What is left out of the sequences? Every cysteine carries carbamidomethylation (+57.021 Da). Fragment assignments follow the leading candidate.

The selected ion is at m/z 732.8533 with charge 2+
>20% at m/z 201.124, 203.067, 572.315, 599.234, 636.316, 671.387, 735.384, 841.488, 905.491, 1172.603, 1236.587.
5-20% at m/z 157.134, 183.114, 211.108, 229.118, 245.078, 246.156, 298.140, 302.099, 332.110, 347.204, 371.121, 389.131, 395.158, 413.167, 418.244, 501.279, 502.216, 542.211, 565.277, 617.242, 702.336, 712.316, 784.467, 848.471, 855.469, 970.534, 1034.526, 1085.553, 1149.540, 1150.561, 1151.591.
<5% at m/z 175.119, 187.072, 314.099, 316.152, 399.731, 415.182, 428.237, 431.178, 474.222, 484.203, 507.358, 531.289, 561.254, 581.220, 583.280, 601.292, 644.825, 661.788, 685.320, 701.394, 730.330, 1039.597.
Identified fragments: 175.119: y1 | 187.072: EG internal | 201.124: a2 | 203.067: SD internal | 211.108: b2-H2O | 229.118: b2 | 245.078: DE internal | 246.156: y2 | 298.140: b3-H2O | 302.099: DEG internal | 314.099: SDE-H2O internal | 316.152: b3 | 332.110: SDE internal | 347.204: y3 | 389.131: SDEG internal | 413.167: b4-H2O | 415.182: DEGI internal | 418.244: y4 | 431.178: b4 | 501.279: y5-CH4SO | 542.211: b5-H2O | 565.277: y5 | 572.315: y6-CH4SO | 599.234: b6-H2O | 617.242: b6 | 636.316: y6 | 671.387: y7-CH4SO | 702.336: a7 | 712.316: b7-H2O | 730.330: b7 | 735.384: y7 | 784.467: y8-CH4SO | 841.488: y9-CH4SO | 848.471: y8 | 905.491: y9 | 970.534: y10-CH4SO | 1034.526: y10 | 1236.587: y12
Putative IDs:
* EVSDEGIVAM(+15.99)ATAR | near certain, 99%
Formula: C59H101N17O24S
Monoisotopic mass: 1463.6926 Da
Precursor mass error: -0.4 ppm
Protein match: Probable imidazolonepropionase (AMDHD1, Q96NU7)
Taxon: Homo sapiens
Order not shown by the fragments: E1-V2

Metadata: Sampled organism(s): Homo sapiens. Dissociation method: HCD.